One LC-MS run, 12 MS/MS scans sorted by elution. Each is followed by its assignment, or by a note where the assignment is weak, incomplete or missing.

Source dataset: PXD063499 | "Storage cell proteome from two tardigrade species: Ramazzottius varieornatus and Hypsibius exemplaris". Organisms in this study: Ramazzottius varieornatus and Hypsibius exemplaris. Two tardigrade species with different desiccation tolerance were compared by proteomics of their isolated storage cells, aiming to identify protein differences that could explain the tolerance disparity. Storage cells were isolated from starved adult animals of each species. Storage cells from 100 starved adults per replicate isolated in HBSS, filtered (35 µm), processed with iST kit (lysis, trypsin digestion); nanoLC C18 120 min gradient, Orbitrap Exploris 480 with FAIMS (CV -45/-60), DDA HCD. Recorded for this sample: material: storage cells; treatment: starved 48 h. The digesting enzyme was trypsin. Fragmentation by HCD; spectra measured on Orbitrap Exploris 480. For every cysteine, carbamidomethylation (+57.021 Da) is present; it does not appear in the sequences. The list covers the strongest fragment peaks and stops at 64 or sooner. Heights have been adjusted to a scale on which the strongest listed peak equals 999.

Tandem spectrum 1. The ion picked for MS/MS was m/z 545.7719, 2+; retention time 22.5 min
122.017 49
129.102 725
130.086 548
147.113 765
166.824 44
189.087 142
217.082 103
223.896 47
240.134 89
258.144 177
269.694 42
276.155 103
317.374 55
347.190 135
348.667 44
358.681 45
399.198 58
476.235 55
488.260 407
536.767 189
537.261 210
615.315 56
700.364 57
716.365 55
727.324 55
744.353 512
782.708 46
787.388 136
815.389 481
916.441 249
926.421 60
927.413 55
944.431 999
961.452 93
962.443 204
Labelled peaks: 129.102 -> y1-H2O; 130.086 -> y1-NH3; 147.113 -> y1; 189.087 -> a2; 217.082 -> b2; 258.144 -> y2-H2O; 276.155 -> y2; 347.190 -> y3; 399.198 -> b7-H2O^2; 476.235 -> y4; 488.260 -> y8^2; 536.767 -> precursor-H2O^2; 537.261 -> precursor-NH3^2; 615.315 -> b5; 727.324 -> b6-NH3; 744.353 -> b6; 815.389 -> b7; 916.441 -> a8; 926.421 -> b8-H2O; 927.413 -> b8-NH3; 944.431 -> b8
Possible identities:
1. DTLREEAEK (confidence 0.90)
Observed mass: 1089.529 Da

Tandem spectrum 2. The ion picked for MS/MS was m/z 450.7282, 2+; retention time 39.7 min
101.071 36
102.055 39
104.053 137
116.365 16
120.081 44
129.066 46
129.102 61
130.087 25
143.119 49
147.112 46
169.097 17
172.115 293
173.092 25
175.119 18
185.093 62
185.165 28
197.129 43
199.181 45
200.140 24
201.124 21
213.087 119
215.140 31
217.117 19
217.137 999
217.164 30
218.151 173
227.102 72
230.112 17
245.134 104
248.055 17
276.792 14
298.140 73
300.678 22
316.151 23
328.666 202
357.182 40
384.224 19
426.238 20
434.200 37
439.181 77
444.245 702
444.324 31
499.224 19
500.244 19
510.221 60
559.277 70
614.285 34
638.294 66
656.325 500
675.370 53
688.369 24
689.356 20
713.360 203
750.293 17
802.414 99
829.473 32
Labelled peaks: 102.055 -> E immonium; 104.053 -> M immonium; 129.102 -> y1-H2O; 130.087 -> y1-NH3; 147.112 -> y1; 185.093 -> int. PD-CO; 200.140 -> y2-H2O; 201.124 -> y2-NH3; 213.087 -> int. PD; 217.137 -> a2; 218.151 -> y2; 227.102 -> int. PE; 245.134 -> b2; 298.140 -> int. PEA; 328.666 -> y6^2; 426.238 -> y4-H2O; 439.181 -> int. PDPE; 444.245 -> y4; 510.221 -> int. PDPEA; 559.277 -> y5; 656.325 -> y6
Possible identities:
1. MIPDPEAK (confidence 0.85)
Observed mass: 899.442 Da

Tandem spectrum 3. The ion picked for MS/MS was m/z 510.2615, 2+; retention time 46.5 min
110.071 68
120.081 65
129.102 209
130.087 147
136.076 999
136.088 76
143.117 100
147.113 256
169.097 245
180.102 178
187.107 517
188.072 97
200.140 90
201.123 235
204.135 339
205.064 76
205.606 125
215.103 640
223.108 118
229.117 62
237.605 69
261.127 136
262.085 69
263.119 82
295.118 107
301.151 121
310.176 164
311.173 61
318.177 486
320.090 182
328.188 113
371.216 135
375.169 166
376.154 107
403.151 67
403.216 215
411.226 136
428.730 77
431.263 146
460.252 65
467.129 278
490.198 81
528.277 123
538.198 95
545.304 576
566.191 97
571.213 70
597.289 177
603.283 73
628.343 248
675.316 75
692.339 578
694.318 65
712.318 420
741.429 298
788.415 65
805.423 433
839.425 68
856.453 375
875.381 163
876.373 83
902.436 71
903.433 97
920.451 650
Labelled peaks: 129.102 -> y1-H2O; 130.087 -> y1-NH3; 147.113 -> y1; 187.107 -> a2; 201.123 -> int. DL-CO; 204.135 -> y2; 215.103 -> b2; 229.117 -> int. DL; 261.127 -> int. LM(+15.99); 262.085 -> int. M(+15.99)N; 301.151 -> y3-NH3; 310.176 -> b3-H2O; 318.177 -> y3; 328.188 -> b3; 371.216 -> y7-CH4SO^2; 375.169 -> int. LM(+15.99)N; 376.154 -> int. DLM(+15.99); 403.216 -> y7^2; 411.226 -> b4-CH4SO; 431.263 -> y4; 490.198 -> int. DLM(+15.99)N; 528.277 -> y5-NH3; 545.304 -> y5; 628.343 -> y6-CH4SO; 675.316 -> y6-NH3; 692.339 -> y6; 741.429 -> y7-CH4SO; 805.423 -> y7; 856.453 -> y8-CH4SO; 902.436 -> y8-H2O; 903.433 -> y8-NH3; 920.451 -> y8
Possible identities:
1. VDLM(+15.99)NINGK (confidence 0.99)
Observed mass: 1018.508 Da

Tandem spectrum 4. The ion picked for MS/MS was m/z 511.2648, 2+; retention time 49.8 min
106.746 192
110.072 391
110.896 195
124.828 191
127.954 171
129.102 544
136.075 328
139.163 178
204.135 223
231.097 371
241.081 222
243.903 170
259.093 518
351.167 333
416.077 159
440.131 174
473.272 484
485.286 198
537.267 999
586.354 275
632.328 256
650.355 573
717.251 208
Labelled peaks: 129.102 -> y1-H2O; 204.135 -> y2; 231.097 -> a2; 241.081 -> b2-H2O; 259.093 -> b2; 351.167 -> y3; 473.272 -> y5-CH4SO; 537.267 -> y5; 586.354 -> y6-CH4SO; 650.355 -> y6
Possible identities:
1. EEILSVM(+15.99)GK (confidence 0.90)
Observed mass: 1020.515 Da

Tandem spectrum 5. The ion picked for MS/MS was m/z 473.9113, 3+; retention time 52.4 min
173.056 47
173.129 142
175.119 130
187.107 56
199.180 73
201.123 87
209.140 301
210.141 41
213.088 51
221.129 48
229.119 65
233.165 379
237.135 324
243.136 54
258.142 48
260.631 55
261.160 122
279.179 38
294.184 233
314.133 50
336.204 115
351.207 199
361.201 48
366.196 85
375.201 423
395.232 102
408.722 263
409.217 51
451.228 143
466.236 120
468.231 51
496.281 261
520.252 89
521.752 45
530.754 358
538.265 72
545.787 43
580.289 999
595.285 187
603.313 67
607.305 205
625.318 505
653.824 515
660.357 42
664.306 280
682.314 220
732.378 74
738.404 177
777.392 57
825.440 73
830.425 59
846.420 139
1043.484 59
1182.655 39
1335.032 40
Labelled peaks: 173.129 -> int. SL-CO; 201.123 -> int. SL; 209.140 -> a2; 210.141 -> a2 isotope; 237.135 -> b2; 243.136 -> int. LE; 260.631 -> b5-H2O^2; 294.184 -> y2; 336.204 -> b3; 395.232 -> y3; 451.228 -> b4; 468.231 -> precursor-NH3^3; 496.281 -> y4; 520.252 -> b5-H2O; 538.265 -> b5; 595.285 -> b6; 607.305 -> y5-H2O; 625.318 -> y5; 664.306 -> b7-H2O; 682.314 -> b7; 738.404 -> y6; 777.392 -> b8-H2O; 825.440 -> y7
Possible identities:
1. HVVDSGSLETTFK (confidence 0.90)
Observed mass: 1418.712 Da

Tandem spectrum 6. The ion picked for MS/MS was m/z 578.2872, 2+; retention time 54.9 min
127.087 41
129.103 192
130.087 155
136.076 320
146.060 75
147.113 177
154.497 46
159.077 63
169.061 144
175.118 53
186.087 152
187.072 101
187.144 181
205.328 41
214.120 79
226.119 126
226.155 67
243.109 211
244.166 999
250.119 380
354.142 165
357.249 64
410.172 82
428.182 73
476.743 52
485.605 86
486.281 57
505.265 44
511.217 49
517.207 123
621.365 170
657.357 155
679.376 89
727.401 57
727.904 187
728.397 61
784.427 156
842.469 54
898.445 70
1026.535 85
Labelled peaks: 129.103 -> y1-H2O; 130.087 -> y1-NH3; 136.076 -> Y immonium; 147.113 -> y1; 159.077 -> a2; 169.061 -> b2-H2O; 186.087 -> int. GQ; 187.072 -> b2; 226.155 -> y2-H2O; 243.109 -> int. GGQ; 244.166 -> y2; 354.142 -> b4-H2O; 357.249 -> y3; 410.172 -> int. YYT-H2O; 428.182 -> int. YYT; 476.743 -> y8-NH3^2; 517.207 -> b5-H2O; 621.365 -> y5; 784.427 -> y6; 1026.535 -> y9
Possible identities:
1. EGGQYYTIPK (confidence 0.98)
Observed mass: 1154.560 Da

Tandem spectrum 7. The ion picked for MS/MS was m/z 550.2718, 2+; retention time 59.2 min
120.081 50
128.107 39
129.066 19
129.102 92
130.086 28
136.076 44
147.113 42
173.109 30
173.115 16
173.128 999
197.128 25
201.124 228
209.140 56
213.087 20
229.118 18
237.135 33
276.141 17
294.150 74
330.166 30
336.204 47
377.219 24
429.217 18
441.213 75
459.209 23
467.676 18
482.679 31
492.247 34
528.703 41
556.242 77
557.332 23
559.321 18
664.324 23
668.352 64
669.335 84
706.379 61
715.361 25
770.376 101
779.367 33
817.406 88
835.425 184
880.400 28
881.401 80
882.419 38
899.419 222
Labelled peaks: 120.081 -> F immonium; 129.102 -> y1-H2O; 130.086 -> y1-NH3; 147.113 -> y1; 173.128 -> a2; 201.124 -> b2; 229.118 -> int. VE; 294.150 -> y2; 330.166 -> b3; 377.219 -> y3-CH4SO; 441.213 -> y3; 459.209 -> int. ETLD; 492.247 -> y4-CH4SO; 556.242 -> y4; 669.335 -> y5; 706.379 -> y6-CH4SO; 770.376 -> y6; 835.425 -> y7-CH4SO; 881.401 -> y7-H2O; 899.419 -> y7
Possible identities:
1. TVETLDFM(+15.99)K (confidence 0.99)
Observed mass: 1098.529 Da

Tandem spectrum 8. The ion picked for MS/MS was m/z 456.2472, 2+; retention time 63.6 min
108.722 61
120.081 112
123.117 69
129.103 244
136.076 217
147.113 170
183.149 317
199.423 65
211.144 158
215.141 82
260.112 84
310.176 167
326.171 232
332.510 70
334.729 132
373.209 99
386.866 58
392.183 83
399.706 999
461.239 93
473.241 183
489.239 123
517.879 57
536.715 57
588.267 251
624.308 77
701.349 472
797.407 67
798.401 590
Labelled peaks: 129.103 -> y1-H2O; 136.076 -> Y immonium; 147.113 -> y1; 183.149 -> a2; 211.144 -> b2; 310.176 -> y2; 326.171 -> int. PLD; 392.183 -> int. LDY; 399.706 -> y6^2; 473.241 -> y3; 588.267 -> y4; 701.349 -> y5; 798.401 -> y6
Possible identities:
1. LPLDYYK (confidence 0.99)
Observed mass: 910.480 Da

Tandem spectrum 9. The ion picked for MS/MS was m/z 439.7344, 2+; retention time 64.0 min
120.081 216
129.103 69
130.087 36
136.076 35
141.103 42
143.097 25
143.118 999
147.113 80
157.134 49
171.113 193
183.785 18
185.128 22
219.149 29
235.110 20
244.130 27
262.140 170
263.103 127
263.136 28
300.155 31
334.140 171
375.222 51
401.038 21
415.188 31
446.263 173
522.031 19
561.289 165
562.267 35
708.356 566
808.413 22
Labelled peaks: 120.081 -> F immonium; 129.103 -> y1-H2O; 130.087 -> y1-NH3; 143.118 -> a2; 147.113 -> y1; 157.134 -> int. AL-CO; 171.113 -> b2; 185.128 -> int. AL; 235.110 -> int. FD-CO; 244.130 -> y2-H2O; 262.140 -> y2; 263.103 -> int. FD; 300.155 -> int. DAL; 334.140 -> int. FDA; 375.222 -> y3; 446.263 -> y4; 561.289 -> y5; 708.356 -> y6
Possible identities:
1. AVFDALDK (confidence 0.98)
Observed mass: 877.454 Da

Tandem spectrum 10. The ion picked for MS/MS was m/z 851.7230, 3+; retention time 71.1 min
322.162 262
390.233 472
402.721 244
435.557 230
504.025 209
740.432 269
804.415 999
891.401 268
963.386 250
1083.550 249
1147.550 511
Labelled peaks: 390.233 -> y4; 402.721 -> y8^2; 740.432 -> y8-CH4SO; 963.386 -> b9; 1083.550 -> y11-CH4SO; 1147.550 -> y11
Possible identities:
1. GEQNSFNGEISTAADNNPAM(+15.99)VGSVK (confidence 0.60)
Observed mass: 2552.147 Da

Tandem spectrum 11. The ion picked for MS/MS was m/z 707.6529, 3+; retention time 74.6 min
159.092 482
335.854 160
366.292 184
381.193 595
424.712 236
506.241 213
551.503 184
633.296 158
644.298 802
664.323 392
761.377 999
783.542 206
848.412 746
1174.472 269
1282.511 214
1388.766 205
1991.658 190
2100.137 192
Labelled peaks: 159.092 -> W immonium; 381.193 -> y8^2; 424.712 -> y9^2; 664.323 -> y7; 761.377 -> y8; 848.412 -> y9; 1174.472 -> b11
Possible identities:
1. GGNDETIDDWAVSPSGNTASK (confidence 0.60)
Observed mass: 2119.937 Da

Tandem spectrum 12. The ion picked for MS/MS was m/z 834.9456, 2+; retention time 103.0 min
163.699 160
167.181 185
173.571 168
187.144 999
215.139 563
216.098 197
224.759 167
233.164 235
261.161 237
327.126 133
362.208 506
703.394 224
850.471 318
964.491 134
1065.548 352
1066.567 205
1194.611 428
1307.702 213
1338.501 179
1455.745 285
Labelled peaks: 187.144 -> a2; 215.139 -> b2; 216.098 -> int. NT; 233.164 -> int. IF-CO; 261.161 -> int. IF; 362.208 -> b3; 703.394 -> y7; 850.471 -> y8; 1065.548 -> y10; 1194.611 -> y11; 1307.702 -> y12
Possible identities:
1. TIFLENTFGDTAVLK (confidence 0.90)
Observed mass: 1667.877 Da